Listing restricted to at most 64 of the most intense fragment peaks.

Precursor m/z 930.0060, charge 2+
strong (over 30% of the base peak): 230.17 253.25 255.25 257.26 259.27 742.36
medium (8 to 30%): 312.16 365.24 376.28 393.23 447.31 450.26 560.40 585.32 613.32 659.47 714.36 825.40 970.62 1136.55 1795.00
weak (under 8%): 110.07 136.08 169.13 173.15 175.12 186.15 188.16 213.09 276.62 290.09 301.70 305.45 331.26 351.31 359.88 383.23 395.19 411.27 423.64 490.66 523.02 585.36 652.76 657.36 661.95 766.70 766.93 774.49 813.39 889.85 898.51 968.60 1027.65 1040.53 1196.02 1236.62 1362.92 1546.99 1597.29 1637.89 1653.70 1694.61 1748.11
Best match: [TMT6plex]-YGYEM[Oxidation]PVDVLAK[TMT6plex]
Posterior probability: 99%
PTMs: a TMT 6/10/11-plex tag on the N-terminus, oxidation on M5 and a TMT 6/10/11-plex tag on K12
Theoretical neutral mass: 1857.9952 Da
Mass error: +1.2 ppm
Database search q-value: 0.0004
Precursor neutral mass: 1857.997 Da
Residues the ladder does not order: P6-V7
Peak labels:
ion	m/z
imm(Y)	136.08
whole tag	230.17
internal PVD	312.16
a1	365.24
y1	376.28
b1	393.23
y2	447.31
b2	450.26
y3	560.40
a3	585.32
b3	613.32
y4	659.47
a4	714.36
b4	742.36
y5	774.49
b5-CH4SO	825.40
y7	970.62
b8-CH4SO	1136.55

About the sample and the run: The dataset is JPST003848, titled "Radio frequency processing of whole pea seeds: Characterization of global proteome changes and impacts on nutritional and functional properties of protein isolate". The sample originates from Lathyrus oleraceus subsp. oleraceus. Recorded for this sample: material: seed protein isolate. For digestion, trypsin was used. Instrument of acquisition: Q Exactive.